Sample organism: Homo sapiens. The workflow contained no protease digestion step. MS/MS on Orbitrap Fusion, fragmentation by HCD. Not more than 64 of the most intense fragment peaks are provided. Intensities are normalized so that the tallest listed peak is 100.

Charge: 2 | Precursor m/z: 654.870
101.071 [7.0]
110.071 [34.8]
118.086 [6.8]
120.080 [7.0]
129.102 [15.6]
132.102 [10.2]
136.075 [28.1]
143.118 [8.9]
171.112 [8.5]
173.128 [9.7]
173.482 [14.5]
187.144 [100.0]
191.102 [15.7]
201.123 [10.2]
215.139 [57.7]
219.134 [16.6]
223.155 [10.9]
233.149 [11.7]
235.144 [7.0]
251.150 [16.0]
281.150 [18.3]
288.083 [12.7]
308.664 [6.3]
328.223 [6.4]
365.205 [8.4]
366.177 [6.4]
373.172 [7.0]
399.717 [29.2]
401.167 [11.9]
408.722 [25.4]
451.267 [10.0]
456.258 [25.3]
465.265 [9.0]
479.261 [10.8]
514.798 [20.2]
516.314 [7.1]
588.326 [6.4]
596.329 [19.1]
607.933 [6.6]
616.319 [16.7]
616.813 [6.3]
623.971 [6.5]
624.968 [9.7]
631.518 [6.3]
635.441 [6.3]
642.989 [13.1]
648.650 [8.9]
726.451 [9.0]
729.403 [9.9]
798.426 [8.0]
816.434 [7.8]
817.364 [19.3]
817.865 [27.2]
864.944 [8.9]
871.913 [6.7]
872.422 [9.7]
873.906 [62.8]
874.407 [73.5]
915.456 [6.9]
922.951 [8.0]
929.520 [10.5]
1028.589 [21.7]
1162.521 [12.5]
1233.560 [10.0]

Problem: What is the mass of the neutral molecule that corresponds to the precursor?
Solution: 1307.725 Da, the result of (m/z minus 1.00728) times 2.

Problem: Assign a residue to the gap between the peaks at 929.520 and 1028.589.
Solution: Gap of 99.069 observed, consistent with residue mass 99.068 for valine (V).

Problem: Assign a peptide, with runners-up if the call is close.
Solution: HLLDHLSIVYV 99%

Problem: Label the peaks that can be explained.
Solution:
110.07	immonium H
118.09	y1
136.08	immonium Y
223.16	a2
251.15	b2
281.15	y2
308.66	b5++
365.21	b6++
366.18	internal LDH
399.72	b7-H2O++
408.72	b7++
451.27	a4
456.26	b8-H2O++
465.27	b8++
479.26	b4
514.80	b9++
588.33	a5
596.33	b10++
616.32	b5
729.40	b6
798.43	b7-H2O
816.43	b7
929.52	b8
1028.59	b9

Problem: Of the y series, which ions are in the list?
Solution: y1 and y2.

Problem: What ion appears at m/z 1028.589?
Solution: The m/z 1028.589 peak is b9, meaning the first 9 residues (HLLDHLSIV), charge 1+.